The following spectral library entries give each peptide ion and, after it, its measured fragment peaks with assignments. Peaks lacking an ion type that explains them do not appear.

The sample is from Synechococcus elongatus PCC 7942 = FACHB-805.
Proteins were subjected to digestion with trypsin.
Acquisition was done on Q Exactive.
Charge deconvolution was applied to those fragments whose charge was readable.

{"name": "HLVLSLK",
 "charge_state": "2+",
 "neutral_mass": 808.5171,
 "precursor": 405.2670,
 "masses": [110.072, 129.102, 130.086, 147.113, 185.165, 213.160, 223.155, 251.150, 260.196, 282.180, 300.191, 332.208, 347.227, 350.218, 460.312, 463.305, 532.326, 550.339, 559.383, 672.468],
 "heights": [100, 35, 43, 41, 6, 10, 47, 57, 10, 5, 6, 16, 14, 18, 7, 8, 12, 9, 17, 14],
 "label": ["immonium H", "y1-18", "y1-17", "y1", "internal-LV-28", "internal-LV", "a2", "b2", "y2", "internal-VLS-18", "internal-VLS", "b6^2", "y3", "b3", "y4", "b4", "b5-18", "b5", "y5", "y6"]}
Probability correct: 99%